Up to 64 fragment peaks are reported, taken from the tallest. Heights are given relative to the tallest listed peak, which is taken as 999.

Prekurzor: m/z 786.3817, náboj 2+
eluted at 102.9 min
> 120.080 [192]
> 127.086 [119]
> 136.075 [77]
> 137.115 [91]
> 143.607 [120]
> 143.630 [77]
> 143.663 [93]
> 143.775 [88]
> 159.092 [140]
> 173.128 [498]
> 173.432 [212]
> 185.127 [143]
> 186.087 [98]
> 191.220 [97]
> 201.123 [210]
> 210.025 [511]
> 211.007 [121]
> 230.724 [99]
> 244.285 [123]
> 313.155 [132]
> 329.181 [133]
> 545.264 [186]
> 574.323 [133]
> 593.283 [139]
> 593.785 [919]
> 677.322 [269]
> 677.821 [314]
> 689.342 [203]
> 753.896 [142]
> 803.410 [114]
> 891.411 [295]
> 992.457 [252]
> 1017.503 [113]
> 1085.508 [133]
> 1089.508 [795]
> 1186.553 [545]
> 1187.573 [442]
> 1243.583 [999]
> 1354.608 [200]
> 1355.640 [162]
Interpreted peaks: immonium F = 120.080, a2 = 173.128, y1 = 185.127, QG internal = 186.087, b2 = 201.123, b3 = 329.181, y4 = 574.323, y10^2 = 593.785, y12-H2O^2 = 677.322, y12-H2O^2 M+1 = 677.821, y7 = 891.411, y8 = 992.457, y9 = 1089.508, y10 = 1186.553, y11 = 1243.583, y12-NH3 = 1354.608
Plausible peptides:
  TVQGPPTSDDIFER(+10.01) (high)
Modified residues: a heavy SILAC label on R14 | Formula: C61[13C]6H104N14[15N]4O25 | Monoisotopic mass: 1570.7503 Da | Share of listed intensity explained: 62% | Bonds covered: 8 of 13 | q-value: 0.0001 | Source protein: Ornithine aminotransferase, mitochondrial (OAT, P04181) | Taxon: Homo sapiens | Residues the ladder does not order: T1-V2, S8-D10, I11-E13

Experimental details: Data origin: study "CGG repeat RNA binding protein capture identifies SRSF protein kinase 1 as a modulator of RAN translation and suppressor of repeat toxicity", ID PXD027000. The sample under study is from Homo sapiens. The protease used was trypsin. Instrument and fragmentation method: Orbitrap Fusion, HCD.